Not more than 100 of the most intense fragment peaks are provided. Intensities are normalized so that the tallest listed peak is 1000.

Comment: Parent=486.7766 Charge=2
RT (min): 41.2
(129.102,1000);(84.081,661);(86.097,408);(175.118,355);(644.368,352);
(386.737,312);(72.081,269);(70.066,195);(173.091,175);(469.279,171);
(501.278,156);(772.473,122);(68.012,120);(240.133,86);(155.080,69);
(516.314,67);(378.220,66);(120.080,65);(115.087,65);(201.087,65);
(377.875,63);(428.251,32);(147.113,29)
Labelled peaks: y1 (175.118); y4 (516.314); y5 (644.368); y6 (772.473); y6++ (386.737); b2 (201.087); y6-NH3++ (378.220); a2 (173.091); imm(K-NH3) (84.081); imm(L/I) (86.097)
Proposed sequence: AEKQDLIR [fairly high]; AEKQDIIR [very low]
Leucine and isoleucine cannot be told apart here.
Modifications: none; Bonds covered: 4 of 7; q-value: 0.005; From protein: DNA-binding response regulator, LuxR family (PP_0574, Q88QC0); Protein's organism: Pseudomonas putida; Precursor neutral mass: 971.539 Da; Order not shown by the fragments: A1-E2, D5-I7

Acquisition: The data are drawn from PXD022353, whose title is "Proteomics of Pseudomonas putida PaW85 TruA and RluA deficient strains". Organism of origin: Pseudomonas putida KT2440. Conditions of this sample: strain: PaW85 (KT2440 isogenic); material: whole cells; genotype: rluA deletion; medium: M9 glucose + casamino acids; time: mid-log phase. Enzymatic digestion was performed using trypsin. Data acquired on LTQ Orbitrap XL.